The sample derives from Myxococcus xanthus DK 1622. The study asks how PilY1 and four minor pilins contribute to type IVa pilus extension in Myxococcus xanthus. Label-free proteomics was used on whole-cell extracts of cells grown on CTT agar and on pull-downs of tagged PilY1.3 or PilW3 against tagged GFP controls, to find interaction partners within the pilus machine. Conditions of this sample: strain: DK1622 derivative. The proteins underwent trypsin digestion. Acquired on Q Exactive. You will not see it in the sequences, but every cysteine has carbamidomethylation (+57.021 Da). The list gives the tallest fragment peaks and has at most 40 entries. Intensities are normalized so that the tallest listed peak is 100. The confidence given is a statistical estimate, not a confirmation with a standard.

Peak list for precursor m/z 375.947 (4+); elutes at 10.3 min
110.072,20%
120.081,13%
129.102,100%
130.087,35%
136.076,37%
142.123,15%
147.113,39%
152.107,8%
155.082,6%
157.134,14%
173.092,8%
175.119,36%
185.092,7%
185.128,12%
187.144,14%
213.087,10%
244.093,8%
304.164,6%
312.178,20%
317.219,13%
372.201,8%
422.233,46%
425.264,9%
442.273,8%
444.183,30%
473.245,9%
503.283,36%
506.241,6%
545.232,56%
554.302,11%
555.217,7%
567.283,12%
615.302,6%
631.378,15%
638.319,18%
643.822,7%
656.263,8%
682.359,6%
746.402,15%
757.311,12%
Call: LTGDRDPN[Deamidated]KGEGLK (confident, 99%)
Intensity explained: 49%; Bond coverage: 8 of 13; Order taken from the database: L1-T2, G3-D4, R5-D6, G10-E11, G12-L13
Fragment ions: y1-18 = 129.102 | y8^2+ = 422.233 | y1 = 147.113 | y5 = 503.283 | y1-17 = 130.087 | internal-GDRD = 444.183 | y7 = 746.402 | y6 = 631.378 | a2 = 187.144 | y3 = 317.219 | internal-GEG = 244.093 | y10^3+ = 372.201 | y12^2+ = 643.822